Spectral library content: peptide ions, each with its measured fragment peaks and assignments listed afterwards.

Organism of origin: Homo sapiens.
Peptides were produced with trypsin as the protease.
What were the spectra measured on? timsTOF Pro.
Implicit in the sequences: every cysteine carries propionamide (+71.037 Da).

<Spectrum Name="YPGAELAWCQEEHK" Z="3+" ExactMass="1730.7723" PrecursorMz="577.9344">
<peakList>
  <ion mz="221.109" intensity="60"/>
  <ion mz="284.174" intensity="52" label="y2"/>
  <ion mz="285.368" intensity="66"/>
  <ion mz="330.170" intensity="94"/>
  <ion mz="355.151" intensity="69"/>
  <ion mz="382.091" intensity="66"/>
  <ion mz="388.155" intensity="57"/>
  <ion mz="414.218" intensity="62"/>
  <ion mz="423.201" intensity="120"/>
  <ion mz="440.255" intensity="58"/>
  <ion mz="442.233" intensity="112"/>
  <ion mz="450.238" intensity="137"/>
  <ion mz="477.199" intensity="84"/>
  <ion mz="480.035" intensity="60"/>
  <ion mz="485.204" intensity="59"/>
  <ion mz="507.210" intensity="99" label="y7-NH3++"/>
  <ion mz="511.296" intensity="110"/>
  <ion mz="516.085" intensity="59"/>
  <ion mz="516.292" intensity="63"/>
  <ion mz="517.167" intensity="66"/>
  <ion mz="518.239" intensity="108"/>
  <ion mz="521.250" intensity="74"/>
  <ion mz="525.192" intensity="137"/>
  <ion mz="526.568" intensity="77"/>
  <ion mz="533.567" intensity="54"/>
  <ion mz="540.285" intensity="63"/>
  <ion mz="542.259" intensity="122" label="y4"/>
  <ion mz="552.238" intensity="64"/>
  <ion mz="554.291" intensity="83"/>
  <ion mz="556.276" intensity="80"/>
  <ion mz="583.289" intensity="55"/>
  <ion mz="585.285" intensity="55"/>
  <ion mz="586.289" intensity="124"/>
  <ion mz="602.255" intensity="66"/>
  <ion mz="616.285" intensity="59"/>
  <ion mz="625.171" intensity="75"/>
  <ion mz="628.305" intensity="86"/>
  <ion mz="634.295" intensity="82"/>
  <ion mz="650.337" intensity="307"/>
  <ion mz="653.304" intensity="120"/>
  <ion mz="670.316" intensity="435" label="y5"/>
  <ion mz="674.354" intensity="117" label="a7"/>
  <ion mz="687.315" intensity="96"/>
  <ion mz="699.250" intensity="93"/>
  <ion mz="702.346" intensity="99" label="b7"/>
  <ion mz="702.412" intensity="66"/>
  <ion mz="709.820" intensity="81"/>
  <ion mz="712.798" intensity="114"/>
  <ion mz="736.850" intensity="74"/>
  <ion mz="740.361" intensity="91"/>
  <ion mz="775.844" intensity="55"/>
  <ion mz="785.864" intensity="140"/>
  <ion mz="802.359" intensity="55"/>
  <ion mz="809.323" intensity="123"/>
  <ion mz="809.396" intensity="59"/>
  <ion mz="823.404" intensity="65"/>
  <ion mz="844.357" intensity="546" label="y6"/>
  <ion mz="1030.431" intensity="327" label="y7"/>
  <ion mz="1039.495" intensity="236"/>
  <ion mz="1101.480" intensity="105" label="y8"/>
  <ion mz="1103.485" intensity="55"/>
  <ion mz="1552.701" intensity="139"/>
  <ion mz="1568.720" intensity="999" label="y13"/>
  <ion mz="1732.788" intensity="164"/>
</peakList>
</Spectrum>
Chance of being right: 99%

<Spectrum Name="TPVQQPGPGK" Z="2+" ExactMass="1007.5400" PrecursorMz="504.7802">
<peakList>
  <ion mz="197.131" intensity="83"/>
  <ion mz="240.649" intensity="125"/>
  <ion mz="301.187" intensity="227" label="y3"/>
  <ion mz="302.091" intensity="94"/>
  <ion mz="304.165" intensity="79"/>
  <ion mz="306.112" intensity="104"/>
  <ion mz="323.169" intensity="80"/>
  <ion mz="335.656" intensity="95"/>
  <ion mz="344.584" intensity="90"/>
  <ion mz="346.589" intensity="101"/>
  <ion mz="359.143" intensity="113"/>
  <ion mz="359.966" intensity="78"/>
  <ion mz="369.071" intensity="95"/>
  <ion mz="373.187" intensity="83"/>
  <ion mz="385.222" intensity="90"/>
  <ion mz="399.230" intensity="87"/>
  <ion mz="401.114" intensity="156"/>
  <ion mz="418.227" intensity="119"/>
  <ion mz="418.918" intensity="174"/>
  <ion mz="425.241" intensity="113"/>
  <ion mz="426.228" intensity="134" label="b4"/>
  <ion mz="433.599" intensity="114"/>
  <ion mz="434.140" intensity="89"/>
  <ion mz="434.205" intensity="89"/>
  <ion mz="437.214" intensity="229"/>
  <ion mz="445.254" intensity="78"/>
  <ion mz="452.731" intensity="84"/>
  <ion mz="455.262" intensity="999" label="y5"/>
  <ion mz="466.273" intensity="81"/>
  <ion mz="482.715" intensity="82"/>
  <ion mz="483.219" intensity="82"/>
  <ion mz="489.233" intensity="81"/>
  <ion mz="496.386" intensity="84"/>
  <ion mz="529.100" intensity="112"/>
  <ion mz="529.233" intensity="87"/>
  <ion mz="540.762" intensity="123"/>
  <ion mz="541.303" intensity="87"/>
  <ion mz="549.217" intensity="95"/>
  <ion mz="555.292" intensity="98"/>
  <ion mz="565.313" intensity="103"/>
  <ion mz="566.297" intensity="444" label="y6-NH3"/>
  <ion mz="583.334" intensity="165"/>
  <ion mz="584.318" intensity="93"/>
  <ion mz="624.825" intensity="95"/>
  <ion mz="636.288" intensity="91"/>
  <ion mz="636.859" intensity="83"/>
  <ion mz="676.344" intensity="88"/>
  <ion mz="684.363" intensity="84"/>
  <ion mz="693.367" intensity="137"/>
  <ion mz="694.351" intensity="257" label="y7-NH3"/>
  <ion mz="695.361" intensity="285"/>
  <ion mz="711.377" intensity="478" label="y7"/>
  <ion mz="712.406" intensity="101"/>
  <ion mz="726.379" intensity="114"/>
  <ion mz="773.359" intensity="83"/>
  <ion mz="783.859" intensity="102"/>
  <ion mz="810.444" intensity="219" label="y8"/>
  <ion mz="811.445" intensity="497"/>
  <ion mz="820.431" intensity="179"/>
  <ion mz="855.416" intensity="102"/>
  <ion mz="863.430" intensity="107"/>
  <ion mz="907.491" intensity="262"/>
  <ion mz="907.506" intensity="520" label="y9"/>
  <ion mz="990.539" intensity="360"/>
</peakList>
</Spectrum>
Chance of being right: 99%